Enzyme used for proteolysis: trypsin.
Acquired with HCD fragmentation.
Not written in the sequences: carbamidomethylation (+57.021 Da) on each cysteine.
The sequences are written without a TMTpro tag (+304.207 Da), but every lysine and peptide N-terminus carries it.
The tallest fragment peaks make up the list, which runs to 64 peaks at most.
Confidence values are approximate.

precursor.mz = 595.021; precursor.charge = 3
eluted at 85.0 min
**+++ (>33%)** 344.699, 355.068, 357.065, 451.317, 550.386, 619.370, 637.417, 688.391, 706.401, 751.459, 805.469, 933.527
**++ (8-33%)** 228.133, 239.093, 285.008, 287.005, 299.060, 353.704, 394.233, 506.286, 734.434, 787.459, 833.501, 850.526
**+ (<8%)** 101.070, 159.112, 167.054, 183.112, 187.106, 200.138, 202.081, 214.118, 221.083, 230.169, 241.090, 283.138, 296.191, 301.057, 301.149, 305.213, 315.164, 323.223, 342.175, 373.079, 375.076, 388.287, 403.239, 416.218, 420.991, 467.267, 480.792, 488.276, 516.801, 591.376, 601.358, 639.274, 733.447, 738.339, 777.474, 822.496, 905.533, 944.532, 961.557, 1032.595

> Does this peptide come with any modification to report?
Negative.

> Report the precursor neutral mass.
1782.041 Da = 3 × (m/z − 1.00728).

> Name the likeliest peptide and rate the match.
GGSISVQVNSVK, probability 99%

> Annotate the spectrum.
101.070 [imm Q], 159.112 [internal-SV-CO], 187.106 [internal-SV], 200.138 [internal-VQ-CO], 202.081 [internal-NS], 214.118 [internal-VN], 228.133 [internal-VQ], 283.138 [internal-VNS-H2O], 301.149 [internal-VNS], 305.213 [intact tag], 315.164 [internal-SVQ], 342.175 [internal-QVN], 451.317 [y1], 480.792 [y6-H2O 2+], 488.276 [b3-H2O], 506.286 [b3], 550.386 [y2], 591.376 [a4], 601.358 [b4-H2O], 619.370 [b4], 637.417 [y3], 688.391 [b5-H2O], 706.401 [b5], 733.447 [y4-H2O], 734.434 [y4-NH3], 751.459 [y4], 777.474 [a6], 787.459 [b6-H2O], 805.469 [b6], 833.501 [y5-NH3], 850.526 [y5], 905.533 [a7], 933.527 [b7], 961.557 [y6-NH3], 1032.595 [b8]

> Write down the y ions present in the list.
y1, y2, y3, y4 and y5.

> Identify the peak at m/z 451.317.
m/z 451.317 corresponds to y1, i.e. the last residue (K), charge 1+.

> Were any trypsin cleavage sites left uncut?
No, none.